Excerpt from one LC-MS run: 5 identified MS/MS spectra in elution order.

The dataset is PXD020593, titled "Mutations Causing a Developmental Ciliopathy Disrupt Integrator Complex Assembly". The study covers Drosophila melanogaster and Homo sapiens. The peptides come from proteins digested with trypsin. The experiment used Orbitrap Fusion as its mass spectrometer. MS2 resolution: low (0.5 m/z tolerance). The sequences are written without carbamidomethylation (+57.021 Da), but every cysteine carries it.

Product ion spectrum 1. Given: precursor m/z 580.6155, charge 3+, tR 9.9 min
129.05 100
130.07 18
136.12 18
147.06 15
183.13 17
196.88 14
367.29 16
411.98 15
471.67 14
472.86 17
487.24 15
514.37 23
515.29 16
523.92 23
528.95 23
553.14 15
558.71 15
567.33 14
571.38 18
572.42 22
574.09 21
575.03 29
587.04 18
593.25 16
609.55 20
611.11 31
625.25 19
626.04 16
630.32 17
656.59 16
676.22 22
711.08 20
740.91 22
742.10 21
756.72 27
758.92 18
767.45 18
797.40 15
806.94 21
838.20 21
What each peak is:
- 147.06: y1 +K
- 767.45: y6
- 838.20: y7 +A
- 523.92: y9^2+ +HA
- 756.72: y13^2+
- 487.24: b9^2+
- 611.11: b11^2+ +SC
- 129.05: y1-H2O
- 797.40: b14^2+ or y14-H2O^2+
Proposed peptide: KVDTHIHAASCMNQK
Probability correct: 85%
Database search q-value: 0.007; Measured neutral mass: 1738.825 Da; Order taken from the database: K1-V2, D3-I6, H7-A8, S10-C11, M12-Q14

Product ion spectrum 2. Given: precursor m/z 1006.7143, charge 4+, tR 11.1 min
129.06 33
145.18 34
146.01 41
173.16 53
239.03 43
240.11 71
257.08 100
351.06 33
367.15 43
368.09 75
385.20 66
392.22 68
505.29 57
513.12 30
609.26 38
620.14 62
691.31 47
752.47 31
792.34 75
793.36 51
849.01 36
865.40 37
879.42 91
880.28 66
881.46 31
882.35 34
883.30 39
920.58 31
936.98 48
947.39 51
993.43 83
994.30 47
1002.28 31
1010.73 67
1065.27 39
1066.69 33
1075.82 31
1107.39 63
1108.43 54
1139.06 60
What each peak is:
- 392.22: y3 +NMK
- 505.29: y4 +L
- 620.14: y5 +D
- 691.31: y6 +A
- 792.34: y7 +T
- 879.42: y8 +S
- 993.43: y9 +N
- 1107.39: y10 +N
- 1066.69: y18^2+
- 173.16: b2 +TA
- 1139.06: b19^2+
- 129.06: y1-H2O
- 880.28: y8 iso1
- 994.30: y9 iso1
- 1108.43: y10 iso1
Proposed peptide: TASQQQQQQQQQHSQQQQQQQQQQNNSTADLNMK
Probability correct: 90%
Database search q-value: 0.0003; Measured neutral mass: 4022.828 Da; Order taken from the database: T1-A2, S3-Q16, N32-K34

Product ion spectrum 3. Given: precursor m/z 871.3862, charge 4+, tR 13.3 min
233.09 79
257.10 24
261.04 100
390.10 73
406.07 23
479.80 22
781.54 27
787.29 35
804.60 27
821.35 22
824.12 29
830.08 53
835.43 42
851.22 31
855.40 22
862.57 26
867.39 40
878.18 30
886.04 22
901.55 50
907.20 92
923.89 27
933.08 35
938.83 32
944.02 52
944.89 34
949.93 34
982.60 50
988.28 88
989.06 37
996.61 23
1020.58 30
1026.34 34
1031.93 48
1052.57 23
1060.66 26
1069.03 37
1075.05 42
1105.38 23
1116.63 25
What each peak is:
- 821.35: y7
- 479.80: y8^2+ +H
- 804.60: y13^2+
- 996.61: y16^2+ +QQQ
- 1060.66: y17^2+ +Q
- 835.43: y20^3+ +QQQ
- 878.18: y21^3+ +Q
- 1031.93: y25^3+
- 1075.05: y26^3+ +E
- 261.04: b2 +ME
- 390.10: b3 +E
- 851.22: b7
- 938.83: b15^2+
- 233.09: a2
- 907.20: y22^3+ or b22^3+
- 923.89: y15-NH3^2+ or y15-H2O^2+
Proposed peptide: MEEMDQSQQQQQQQQHQQQQHGEIM[Oxidation]LSR
Probability correct: 90%
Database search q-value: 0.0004; Measured neutral mass: 3481.516 Da; Order taken from the database: M1-E2, M4-S7, H16-Q20, G22-R28

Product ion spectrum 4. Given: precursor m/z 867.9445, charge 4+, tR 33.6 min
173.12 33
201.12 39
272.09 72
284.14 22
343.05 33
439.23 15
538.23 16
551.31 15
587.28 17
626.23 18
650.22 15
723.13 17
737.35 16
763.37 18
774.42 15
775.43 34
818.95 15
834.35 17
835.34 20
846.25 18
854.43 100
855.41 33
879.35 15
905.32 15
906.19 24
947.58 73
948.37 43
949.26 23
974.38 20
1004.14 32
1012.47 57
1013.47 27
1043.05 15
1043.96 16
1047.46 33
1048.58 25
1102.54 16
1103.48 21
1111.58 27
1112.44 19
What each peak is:
- 587.28: y5
- 835.34: y7 +TF
- 854.43: y15^2+
- 947.58: y17^2+ +GE
- 1004.14: y18^2+ +I
- 1047.46: y19^2+ +S
- 1111.58: y20^2+ +Q
- 1043.05: y30^3+
- 201.12: b2 +SL
- 272.09: b3 +A
- 343.05: b4 +A
- 626.23: b7 +PGE
- 879.35: b10 +PVG
- 1102.54: y20-H2O^2+
- 974.38: b11-H2O
- 173.12: a2
Proposed peptide: SLAAPGEPVGLIAAQSIGEPSTQMTLNTFHFAGR
Probability correct: 90%
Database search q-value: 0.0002; Measured neutral mass: 3467.749 Da; Order taken from the database: S1-L2, P5-E7, P8-G10, L11-A14, G18-E19, P20-N27, T28-F29, H30-R34

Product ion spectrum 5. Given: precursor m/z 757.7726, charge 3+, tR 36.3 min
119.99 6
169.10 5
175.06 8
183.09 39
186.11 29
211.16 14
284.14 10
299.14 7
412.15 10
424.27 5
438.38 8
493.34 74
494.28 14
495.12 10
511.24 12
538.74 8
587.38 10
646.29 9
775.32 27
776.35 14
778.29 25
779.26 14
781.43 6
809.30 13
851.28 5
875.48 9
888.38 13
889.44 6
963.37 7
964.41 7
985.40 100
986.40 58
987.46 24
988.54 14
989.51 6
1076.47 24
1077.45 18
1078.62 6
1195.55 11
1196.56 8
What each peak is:
- 175.06: y1 +R
- 646.29: y5
- 775.32: y6 +E
- 888.38: y7 +I
- 985.40: y8 +P
- 493.34: y8^2+
- 1195.55: y10 +PI
- 186.11: b2 +AN
- 299.14: b3 +I
- 809.30: b7
- 963.37: b9 +PG
- 1076.47: b10 +L
- 538.74: b10^2+
- 587.38: b11^2+ +P
- 776.35: y6 iso1
- 986.40: y8 iso1
- 1077.45: b10 iso1
- 1196.56: y10 iso1
Proposed peptide: ANIPWKVPGLPIPIENMILR
Probability correct: 99%
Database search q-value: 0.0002; Measured neutral mass: 2270.296 Da; Order taken from the database: A1-N2, P4-V7, P8-G9, N16-L19